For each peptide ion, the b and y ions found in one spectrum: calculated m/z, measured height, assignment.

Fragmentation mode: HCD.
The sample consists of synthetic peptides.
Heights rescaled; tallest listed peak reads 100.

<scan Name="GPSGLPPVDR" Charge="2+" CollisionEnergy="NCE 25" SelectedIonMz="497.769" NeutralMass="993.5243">
<data>
<Peak mz="155.081" int="5.0" ann="b2"/>
<Peak mz="175.119" int="3.0" ann="y1"/>
<Peak mz="242.114" int="6.0" ann="b3"/>
<Peak mz="292.164" int="9.0" ann="y5++"/>
<Peak mz="299.135" int="3.0" ann="b4"/>
<Peak mz="412.219" int="31.0" ann="b5"/>
<Peak mz="469.259" int="3.0" ann="y9++"/>
<Peak mz="486.267" int="4.0" ann="y4"/>
<Peak mz="509.272" int="1.0" ann="b6"/>
<Peak mz="583.320" int="100.0" ann="y5"/>
<Peak mz="696.404" int="4.0" ann="y6"/>
<Peak mz="753.425" int="7.0" ann="y7"/>
<Peak mz="840.457" int="11.0" ann="y8"/>
</data>
</scan>

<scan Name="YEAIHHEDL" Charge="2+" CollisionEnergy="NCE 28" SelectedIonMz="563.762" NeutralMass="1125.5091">
<data>
<Peak mz="132.102" int="6.5" ann="y1"/>
<Peak mz="247.129" int="9.8" ann="y2"/>
<Peak mz="293.113" int="75.0" ann="b2"/>
<Peak mz="364.150" int="33.7" ann="b3"/>
<Peak mz="376.171" int="2.2" ann="y3"/>
<Peak mz="417.709" int="16.3" ann="y7++"/>
<Peak mz="440.701" int="9.8" ann="b7++"/>
<Peak mz="477.234" int="3.3" ann="b4"/>
<Peak mz="482.230" int="14.1" ann="y8++"/>
<Peak mz="498.215" int="54.3" ann="b8++"/>
<Peak mz="513.230" int="32.6" ann="y4"/>
<Peak mz="614.293" int="6.5" ann="b5"/>
<Peak mz="650.289" int="43.5" ann="y5"/>
<Peak mz="751.352" int="8.7" ann="b6"/>
<Peak mz="763.373" int="18.5" ann="y6"/>
<Peak mz="834.410" int="100.0" ann="y7"/>
<Peak mz="880.395" int="5.4" ann="b7"/>
<Peak mz="963.453" int="23.9" ann="y8"/>
<Peak mz="995.422" int="4.3" ann="b8"/>
</data>
</scan>

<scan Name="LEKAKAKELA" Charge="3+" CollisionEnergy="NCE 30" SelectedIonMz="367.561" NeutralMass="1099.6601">
<data>
<Peak mz="203.139" int="46.0" ann="y2"/>
<Peak mz="243.134" int="32.2" ann="b2"/>
<Peak mz="285.684" int="2.3" ann="b5++"/>
<Peak mz="321.203" int="2.3" ann="b6++"/>
<Peak mz="365.727" int="4.6" ann="y7++"/>
<Peak mz="385.250" int="43.7" ann="b7++"/>
<Peak mz="429.774" int="63.2" ann="y8++"/>
<Peak mz="442.266" int="34.5" ann="b4"/>
<Peak mz="449.771" int="51.7" ann="b8++"/>
<Peak mz="460.277" int="23.0" ann="y4"/>
<Peak mz="494.295" int="100.0" ann="y9++"/>
<Peak mz="506.314" int="12.6" ann="b9++"/>
<Peak mz="531.314" int="43.7" ann="y5"/>
<Peak mz="570.361" int="18.4" ann="b5"/>
<Peak mz="641.398" int="55.2" ann="b6"/>
<Peak mz="659.409" int="32.2" ann="y6"/>
<Peak mz="730.446" int="50.6" ann="y7"/>
<Peak mz="769.493" int="20.7" ann="b7"/>
<Peak mz="898.536" int="8.0" ann="b8"/>
</data>
</scan>

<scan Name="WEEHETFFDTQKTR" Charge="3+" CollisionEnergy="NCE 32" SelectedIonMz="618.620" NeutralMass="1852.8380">
<data>
<Peak mz="175.119" int="37.0" ann="y1"/>
<Peak mz="276.167" int="32.0" ann="y2"/>
<Peak mz="316.129" int="20.0" ann="b2"/>
<Peak mz="317.188" int="35.0" ann="y5++"/>
<Peak mz="374.701" int="13.0" ann="y6++"/>
<Peak mz="404.262" int="57.0" ann="y3"/>
<Peak mz="448.235" int="21.0" ann="y7++"/>
<Peak mz="521.769" int="15.0" ann="y8++"/>
<Peak mz="532.320" int="47.0" ann="y4"/>
<Peak mz="572.293" int="12.0" ann="y9++"/>
<Peak mz="582.231" int="5.0" ann="b4"/>
<Peak mz="633.368" int="80.0" ann="y5"/>
<Peak mz="636.815" int="17.0" ann="y10++"/>
<Peak mz="705.344" int="44.0" ann="y11++"/>
<Peak mz="711.273" int="14.0" ann="b5"/>
<Peak mz="748.395" int="100.0" ann="y6"/>
<Peak mz="769.865" int="29.0" ann="y12++"/>
<Peak mz="834.387" int="32.0" ann="y13++"/>
<Peak mz="895.463" int="56.0" ann="y7"/>
<Peak mz="959.389" int="16.0" ann="b7"/>
<Peak mz="1042.532" int="21.0" ann="y8"/>
<Peak mz="1143.579" int="29.0" ann="y9"/>
<Peak mz="1221.485" int="9.0" ann="b9"/>
<Peak mz="1272.622" int="21.0" ann="y10"/>
</data>
</scan>

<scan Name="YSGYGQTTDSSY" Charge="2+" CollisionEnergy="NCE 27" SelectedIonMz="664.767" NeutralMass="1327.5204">
<data>
<Peak mz="182.081" int="100.0" ann="y1"/>
<Peak mz="251.103" int="26.0" ann="b2"/>
<Peak mz="269.113" int="59.0" ann="y2"/>
<Peak mz="308.124" int="12.0" ann="b3"/>
<Peak mz="356.145" int="9.0" ann="y3"/>
<Peak mz="471.187" int="11.0" ann="b4"/>
<Peak mz="528.209" int="3.0" ann="b5"/>
<Peak mz="572.220" int="9.0" ann="y5"/>
<Peak mz="656.267" int="20.0" ann="b6"/>
<Peak mz="673.268" int="12.0" ann="y6"/>
<Peak mz="757.315" int="8.0" ann="b7"/>
<Peak mz="858.348" int="6.0" ann="y8"/>
<Peak mz="973.390" int="12.0" ann="b9"/>
<Peak mz="1060.422" int="8.0" ann="b10"/>
<Peak mz="1147.454" int="5.0" ann="b11"/>
</data>
</scan>

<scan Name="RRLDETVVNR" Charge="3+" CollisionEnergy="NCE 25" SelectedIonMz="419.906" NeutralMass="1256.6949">
<data>
<Peak mz="157.108" int="2.0" ann="b2++"/>
<Peak mz="175.119" int="10.0" ann="y1"/>
<Peak mz="244.153" int="1.0" ann="y4++"/>
<Peak mz="271.164" int="100.0" ann="b4++"/>
<Peak mz="289.162" int="5.0" ann="y2"/>
<Peak mz="335.685" int="18.0" ann="b5++"/>
<Peak mz="386.209" int="5.0" ann="b6++"/>
<Peak mz="388.230" int="23.0" ann="y3"/>
<Peak mz="435.743" int="17.0" ann="b7++"/>
<Peak mz="485.277" int="13.0" ann="b8++"/>
<Peak mz="487.299" int="13.0" ann="y4"/>
<Peak mz="542.299" int="19.0" ann="b9++"/>
<Peak mz="551.304" int="11.0" ann="y9++"/>
<Peak mz="588.346" int="18.0" ann="y5"/>
<Peak mz="717.389" int="43.0" ann="y6"/>
</data>
</scan>

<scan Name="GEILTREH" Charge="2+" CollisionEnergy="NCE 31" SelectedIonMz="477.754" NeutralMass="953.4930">
<data>
<Peak mz="156.077" int="18.0" ann="y1"/>
<Peak mz="187.071" int="31.0" ann="b2"/>
<Peak mz="271.638" int="2.0" ann="y4++"/>
<Peak mz="285.119" int="2.0" ann="y2"/>
<Peak mz="300.155" int="17.0" ann="b3"/>
<Peak mz="328.180" int="13.0" ann="y5++"/>
<Peak mz="384.722" int="19.0" ann="y6++"/>
<Peak mz="441.220" int="9.0" ann="y3"/>
<Peak mz="449.243" int="2.0" ann="y7++"/>
<Peak mz="542.268" int="68.0" ann="y4"/>
<Peak mz="655.352" int="100.0" ann="y5"/>
<Peak mz="670.388" int="4.0" ann="b6"/>
<Peak mz="768.436" int="41.0" ann="y6"/>
<Peak mz="799.431" int="9.0" ann="b7"/>
</data>
</scan>

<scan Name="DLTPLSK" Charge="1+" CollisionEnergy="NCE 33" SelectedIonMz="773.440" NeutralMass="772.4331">
<data>
<Peak mz="147.113" int="17.0" ann="y1"/>
<Peak mz="229.118" int="19.0" ann="b2"/>
<Peak mz="234.145" int="38.0" ann="y2"/>
<Peak mz="330.166" int="9.0" ann="b3"/>
<Peak mz="347.229" int="7.0" ann="y3"/>
<Peak mz="427.219" int="4.0" ann="b4"/>
<Peak mz="444.282" int="100.0" ann="y4"/>
<Peak mz="545.329" int="22.0" ann="y5"/>
<Peak mz="627.335" int="5.0" ann="b6"/>
<Peak mz="658.413" int="4.0" ann="y6"/>
</data>
</scan>

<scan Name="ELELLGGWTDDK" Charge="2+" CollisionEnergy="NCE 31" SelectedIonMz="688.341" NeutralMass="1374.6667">
<data>
<Peak mz="147.113" int="5.0" ann="y1"/>
<Peak mz="243.134" int="33.0" ann="b2"/>
<Peak mz="262.140" int="12.0" ann="y2"/>
<Peak mz="372.177" int="28.0" ann="b3"/>
<Peak mz="377.167" int="10.0" ann="y3"/>
<Peak mz="446.214" int="1.0" ann="y8++"/>
<Peak mz="478.214" int="16.0" ann="y4"/>
<Peak mz="485.261" int="12.0" ann="b4"/>
<Peak mz="598.345" int="1.0" ann="b5"/>
<Peak mz="664.294" int="7.0" ann="y5"/>
<Peak mz="721.315" int="17.0" ann="y6"/>
<Peak mz="778.337" int="100.0" ann="y7"/>
<Peak mz="891.421" int="47.0" ann="y8"/>
<Peak mz="1004.505" int="20.0" ann="y9"/>
<Peak mz="1133.547" int="16.0" ann="y10"/>
</data>
</scan>

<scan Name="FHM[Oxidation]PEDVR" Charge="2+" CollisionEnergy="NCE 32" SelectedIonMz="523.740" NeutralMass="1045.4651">
<data>
<Peak mz="175.119" int="7.0" ann="y1"/>
<Peak mz="274.187" int="36.0" ann="y2"/>
<Peak mz="285.135" int="91.0" ann="b2"/>
<Peak mz="381.676" int="2.0" ann="y6++"/>
<Peak mz="389.214" int="4.0" ann="y3"/>
<Peak mz="432.170" int="24.0" ann="b3"/>
<Peak mz="450.206" int="30.0" ann="y7++"/>
<Peak mz="518.257" int="2.0" ann="y4"/>
<Peak mz="615.310" int="100.0" ann="y5"/>
<Peak mz="762.345" int="48.0" ann="y6"/>
<Peak mz="773.292" int="3.0" ann="b6"/>
</data>
</scan>